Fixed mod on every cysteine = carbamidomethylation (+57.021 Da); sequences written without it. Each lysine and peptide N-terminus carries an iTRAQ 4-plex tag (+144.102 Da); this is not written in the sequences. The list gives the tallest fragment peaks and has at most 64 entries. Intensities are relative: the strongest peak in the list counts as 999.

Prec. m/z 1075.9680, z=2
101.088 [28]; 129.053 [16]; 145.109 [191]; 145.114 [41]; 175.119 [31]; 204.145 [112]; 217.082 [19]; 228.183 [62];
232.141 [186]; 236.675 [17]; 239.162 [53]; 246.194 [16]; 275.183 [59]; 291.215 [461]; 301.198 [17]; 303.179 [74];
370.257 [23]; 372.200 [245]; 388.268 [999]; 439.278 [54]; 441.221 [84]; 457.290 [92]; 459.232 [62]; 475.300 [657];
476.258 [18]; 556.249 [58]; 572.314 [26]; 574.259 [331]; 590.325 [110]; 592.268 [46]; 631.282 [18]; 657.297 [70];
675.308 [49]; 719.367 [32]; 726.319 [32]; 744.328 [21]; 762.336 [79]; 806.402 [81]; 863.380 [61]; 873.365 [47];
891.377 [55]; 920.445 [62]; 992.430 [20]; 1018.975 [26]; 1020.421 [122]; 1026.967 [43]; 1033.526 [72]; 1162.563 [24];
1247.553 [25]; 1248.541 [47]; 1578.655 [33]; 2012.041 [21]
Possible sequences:
1) SASSDT(ph)SEELNSQDSPK via the M+1 peak	0.90
2) DQANGNM(ox)NKY(ph)Y(ph)PK	0.05
Modified residues: phosphorylation on T6 | Neutral mass: 2149.921 Da (M+1 peak)
Peak annotations, assuming the first: y2 at 388.27, y3 at 475.30, y1 at 291.22, b5-H2O at 574.26, b3-H2O at 372.20, intact tag at 145.11, b1 at 232.14, b9-H3PO4 at 1020.42, a1 at 204.15, y4 at 590.33, y3-H2O at 457.29, b7-H3PO4 at 762.34, b2 at 303.18, b4-H2O at 459.23, a2 at 275.18, b8-H3PO4 at 891.38, b6-H3PO4 at 675.31, b5 at 592.27, y4-H2O at 572.31, b11-H3PO4 at 1247.55, y2-H2O at 370.26, int(SE) at 217.08

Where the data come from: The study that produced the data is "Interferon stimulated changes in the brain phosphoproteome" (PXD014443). Material from Mus musculus was analysed. Sample details: material: primary astrocytes; extract: singly phosphorylated peptides; fraction: 2. Peptides were produced with trypsin as the protease. The instrument used was Q Exactive.